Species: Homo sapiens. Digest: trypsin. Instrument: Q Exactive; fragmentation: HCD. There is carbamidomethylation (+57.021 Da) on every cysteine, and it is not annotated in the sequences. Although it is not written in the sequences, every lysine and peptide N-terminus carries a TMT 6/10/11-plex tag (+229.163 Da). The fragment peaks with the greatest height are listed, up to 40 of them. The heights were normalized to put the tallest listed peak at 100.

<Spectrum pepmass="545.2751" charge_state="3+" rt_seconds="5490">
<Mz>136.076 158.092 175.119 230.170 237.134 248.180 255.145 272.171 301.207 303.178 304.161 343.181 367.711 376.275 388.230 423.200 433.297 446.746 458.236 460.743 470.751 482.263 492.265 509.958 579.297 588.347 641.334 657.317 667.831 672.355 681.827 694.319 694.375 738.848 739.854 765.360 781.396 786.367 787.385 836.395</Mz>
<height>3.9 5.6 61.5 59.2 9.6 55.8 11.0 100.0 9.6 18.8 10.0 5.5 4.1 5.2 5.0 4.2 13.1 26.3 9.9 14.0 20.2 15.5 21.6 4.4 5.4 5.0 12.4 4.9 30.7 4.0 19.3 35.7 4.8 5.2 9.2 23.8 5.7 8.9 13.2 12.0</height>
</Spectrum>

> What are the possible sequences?
FDSDAASPRGEPR - 0.99

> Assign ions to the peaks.
y1-NH3 = 158.092, y1 = 175.119, intact tag = 230.170, y2-NH3 = 255.145, y2 = 272.171, y4 = 458.236, y9 2+ = 470.751, b2 = 492.265, b3 = 579.297, b11 2+ = 681.827, b4 = 694.319, b5 = 765.360, y7-NH3 = 781.396, b6 = 836.395

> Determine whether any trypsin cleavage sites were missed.
1, on the C-terminal side of R9.